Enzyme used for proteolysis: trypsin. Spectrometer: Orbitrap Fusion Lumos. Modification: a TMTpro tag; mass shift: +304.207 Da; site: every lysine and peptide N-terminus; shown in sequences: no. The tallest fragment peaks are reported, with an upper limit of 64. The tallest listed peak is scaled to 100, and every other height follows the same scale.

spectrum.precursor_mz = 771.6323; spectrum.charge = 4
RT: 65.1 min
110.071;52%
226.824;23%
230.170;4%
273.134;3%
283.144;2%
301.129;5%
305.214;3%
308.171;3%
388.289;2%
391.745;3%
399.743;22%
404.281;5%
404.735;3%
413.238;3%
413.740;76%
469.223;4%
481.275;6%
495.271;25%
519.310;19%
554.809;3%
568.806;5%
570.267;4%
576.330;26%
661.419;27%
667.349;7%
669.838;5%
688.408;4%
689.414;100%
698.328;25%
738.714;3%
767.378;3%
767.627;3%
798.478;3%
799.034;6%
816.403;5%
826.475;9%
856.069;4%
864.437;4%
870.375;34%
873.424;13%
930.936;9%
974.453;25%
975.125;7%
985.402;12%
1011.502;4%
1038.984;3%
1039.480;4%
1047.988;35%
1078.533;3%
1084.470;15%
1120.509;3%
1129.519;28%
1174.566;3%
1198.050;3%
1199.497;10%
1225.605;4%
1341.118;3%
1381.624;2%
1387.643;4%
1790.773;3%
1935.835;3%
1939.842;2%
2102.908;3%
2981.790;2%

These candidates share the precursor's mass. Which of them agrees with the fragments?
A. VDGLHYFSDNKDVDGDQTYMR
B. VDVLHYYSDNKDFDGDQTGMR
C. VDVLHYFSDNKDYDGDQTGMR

A, namely VDGLHYFSDNKDVDGDQTYMR. Tally of matched b and y ions: 26 for A, 2 for B and 2 for C.

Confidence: 0.99
Fragment ions: 110.071 (Imm-H), 273.134 (internal HY-CO), 301.129 (internal HY), 305.214 (tag ion), 308.171 (internal GLH), 404.281 (b1), 404.735 (b5-H2O++), 413.740 (b5++), 469.223 (y3), 495.271 (b6++), 519.310 (b2), 568.806 (b7++), 570.267 (y4), 576.330 (b3), 661.419 (a4), 667.349 (b12+++), 669.838 (b9++), 689.414 (b4), 698.328 (y5), 738.714 (b14+++), 767.378 (parent-NH3++++), 767.627 (parent-NH3++++ isotope), 798.478 (a5), 799.034 (y17+++), 816.403 (y11++), 826.475 (b5), 870.375 (y7), 873.424 (y12++), 930.936 (y13++), 974.453 (y14++), 985.402 (y8), 1038.984 (y15-H2O++), 1039.480 (y15-NH3++), 1047.988 (y15++), 1084.470 (y9), 1120.509 (y16-H2O++), 1129.519 (y16++), 1198.050 (y17++), 1199.497 (y10)